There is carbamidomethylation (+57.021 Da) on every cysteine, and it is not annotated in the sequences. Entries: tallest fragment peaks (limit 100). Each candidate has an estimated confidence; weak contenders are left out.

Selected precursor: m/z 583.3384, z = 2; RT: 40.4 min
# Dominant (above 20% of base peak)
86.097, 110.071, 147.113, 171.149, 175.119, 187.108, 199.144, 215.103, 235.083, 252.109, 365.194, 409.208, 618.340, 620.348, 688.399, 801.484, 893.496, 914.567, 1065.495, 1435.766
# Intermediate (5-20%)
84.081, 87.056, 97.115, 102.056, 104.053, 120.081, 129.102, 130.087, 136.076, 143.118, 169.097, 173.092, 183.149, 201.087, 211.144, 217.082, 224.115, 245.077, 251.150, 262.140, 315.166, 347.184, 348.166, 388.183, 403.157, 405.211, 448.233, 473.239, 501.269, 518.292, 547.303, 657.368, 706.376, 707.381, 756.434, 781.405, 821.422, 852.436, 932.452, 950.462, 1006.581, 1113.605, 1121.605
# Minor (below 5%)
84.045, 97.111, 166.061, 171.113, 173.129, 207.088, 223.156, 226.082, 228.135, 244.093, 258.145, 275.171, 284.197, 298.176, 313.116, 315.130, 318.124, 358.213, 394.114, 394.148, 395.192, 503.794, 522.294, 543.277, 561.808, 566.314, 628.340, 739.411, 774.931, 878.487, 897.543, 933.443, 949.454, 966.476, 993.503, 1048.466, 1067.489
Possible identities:
1) NHLIGIITER: 99%
Elemental formula: C51H88N16O15
Precursor error: +0.6 ppm
Matched intensity: 46%
Cleavages seen: 6 of 9
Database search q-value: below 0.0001
Protein match: CBS domain protein (FUT82_10770, A0A0B7H1T4)
Observed mass: 1164.662 Da
Annotated peaks: 84.045 is E-H2O immonium | 86.097 is L/I immonium | 87.056 is a1 | 102.056 is E immonium | 110.071 is H immonium | 143.118 is int. IG-CO | 171.113 is int. IG | 175.119 is y1 | 223.156 is int. HL-CO | 224.115 is a2 | 235.083 is b2-NH3 | 251.150 is int. HL | 252.109 is b2 | 284.197 is int. LIG | 347.184 is b3-H2O | 348.166 is b3-NH3 | 365.194 is b3 | 388.183 is y3-NH3 | 405.211 is y3 | 501.269 is y4-NH3 | 518.292 is y4 | 688.399 is y6 | 801.484 is y7 | 897.543 is y8-NH3 | 914.567 is y8

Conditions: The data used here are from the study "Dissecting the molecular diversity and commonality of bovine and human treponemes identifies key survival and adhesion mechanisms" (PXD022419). The sample: organism: Treponema phagedenis; material: cell pellet. Digestion was done with trypsin. Recorded on Q Exactive.